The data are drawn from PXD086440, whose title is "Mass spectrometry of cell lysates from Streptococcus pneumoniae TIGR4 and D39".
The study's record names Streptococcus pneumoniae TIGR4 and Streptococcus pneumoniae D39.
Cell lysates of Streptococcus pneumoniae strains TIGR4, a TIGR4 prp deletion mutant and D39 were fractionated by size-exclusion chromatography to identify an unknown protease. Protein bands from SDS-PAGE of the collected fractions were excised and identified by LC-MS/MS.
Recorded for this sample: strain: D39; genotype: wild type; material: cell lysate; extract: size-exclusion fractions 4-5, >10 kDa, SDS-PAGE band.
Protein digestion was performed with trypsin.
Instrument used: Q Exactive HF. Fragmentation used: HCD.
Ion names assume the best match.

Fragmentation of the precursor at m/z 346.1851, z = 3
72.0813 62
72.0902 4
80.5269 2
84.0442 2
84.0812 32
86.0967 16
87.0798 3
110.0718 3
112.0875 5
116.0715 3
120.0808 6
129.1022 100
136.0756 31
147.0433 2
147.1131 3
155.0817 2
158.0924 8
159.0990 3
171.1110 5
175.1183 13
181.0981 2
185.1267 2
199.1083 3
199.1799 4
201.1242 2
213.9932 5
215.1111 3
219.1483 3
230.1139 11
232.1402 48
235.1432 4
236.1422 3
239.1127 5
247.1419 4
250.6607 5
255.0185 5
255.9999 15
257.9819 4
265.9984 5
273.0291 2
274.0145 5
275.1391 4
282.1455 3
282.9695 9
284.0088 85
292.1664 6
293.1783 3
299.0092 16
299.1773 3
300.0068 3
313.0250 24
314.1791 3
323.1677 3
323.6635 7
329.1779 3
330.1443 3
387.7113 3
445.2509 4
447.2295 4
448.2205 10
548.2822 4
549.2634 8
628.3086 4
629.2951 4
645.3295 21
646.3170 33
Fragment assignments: 72.08 is imm. V | 84.08 is imm. K-17 | 112.09 is imm. R-17 | 136.08 is imm. Y | 158.09 is y1-17 | 175.12 is y1 | 215.11 is y2-17 | 232.14 is y2 | 235.14 is a2 | 275.14 is y5^2 | 323.66 is y6^2 | 330.14 is y3-17 | 387.71 is y7^2 | 448.22 is y4 | 549.26 is y5 | 628.31 is y6-18 | 629.30 is y6-17 | 646.32 is y6
Best hit: VYKPTTN[Deamidated]GR [firm]
Formula: C45H73N13O15 | Precursor mass error: -1.4 ppm | Share of listed intensity explained: 39% | Cleavages seen: 6 of 8 | Organism: Streptococcus pneumoniae | Measured neutral mass: 1035.533 Da